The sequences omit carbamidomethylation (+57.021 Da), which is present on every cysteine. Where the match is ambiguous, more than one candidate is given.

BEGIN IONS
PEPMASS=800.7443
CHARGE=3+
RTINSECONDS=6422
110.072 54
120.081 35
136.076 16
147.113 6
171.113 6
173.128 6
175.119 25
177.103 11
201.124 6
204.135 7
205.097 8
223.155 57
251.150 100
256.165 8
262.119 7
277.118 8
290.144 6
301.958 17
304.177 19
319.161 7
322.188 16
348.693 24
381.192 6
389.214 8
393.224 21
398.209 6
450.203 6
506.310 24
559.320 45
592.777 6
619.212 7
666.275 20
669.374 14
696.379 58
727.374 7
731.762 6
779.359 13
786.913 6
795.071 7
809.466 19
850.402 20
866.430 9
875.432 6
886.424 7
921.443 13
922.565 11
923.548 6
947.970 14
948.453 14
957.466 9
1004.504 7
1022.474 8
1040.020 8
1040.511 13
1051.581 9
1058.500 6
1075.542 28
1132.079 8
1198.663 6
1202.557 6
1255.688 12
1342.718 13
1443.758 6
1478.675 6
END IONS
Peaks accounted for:
| m/z | ion |
|---|---|
| 175.12 | y1 |
| 290.14 | y2 |
| 389.21 | y3 |
| 559.32 | y5 |
| 696.38 | y6 |
| 348.69 | y6^2 |
| 809.47 | y7 |
| 1051.58 | y9 |
| 1198.66 | y10 |
| 1255.69 | y11 |
| 1342.72 | y12 |
| 1443.76 | y13 |
| 866.43 | y16^2 |
| 947.97 | y17^2 |
| 1004.50 | y18^2 |
| 1040.02 | y19^2 |
| 1075.54 | y20^2 |
| 1132.08 | y21^2 |
| 251.15 | b2 |
| 322.19 | b3 |
| 393.22 | b4 |
| 506.31 | b5 |
| 669.37 | b6 |
| 886.42 | b8 |
| 957.47 | b9 |
| 1058.50 | b10 |
| 1202.56 | b12 |
| 1478.68 | b14 |
| 921.44 | b17^2 |
| 304.18 | b3-18 |
| 1040.51 | b10-18 |
| 592.78 | b12-18^2 |
| 223.16 | a2 |
| 795.07 | p-17^3 |
| 171.11 | internal-GL |
| 177.10 | internal-GF-28 |
| 205.10 | internal-GF |
| 256.17 | internal-LAA |
| 277.12 | internal-FE |
| 110.07 | imm(H) |
| 120.08 | imm(F) |
| 136.08 | imm(Y) |
Assignment: HLAALYCGATSGFELIHGLVDR (0.99)
PTMs: only the fixed ones
Formula: C107H166N30O31S
Error: +2.3 ppm
Share of listed intensity explained: 80%
Precursor neutral mass: 2399.211 Da
Residues whose order the peaks leave open: C7-G8, G18-L19

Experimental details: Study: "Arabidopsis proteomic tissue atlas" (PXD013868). Sample from Arabidopsis thaliana. Sample details: strain: Columbia-0; genotype: wild type. Enzyme: trypsin. Instrument used: Q Exactive HF. Fragmentation used: HCD.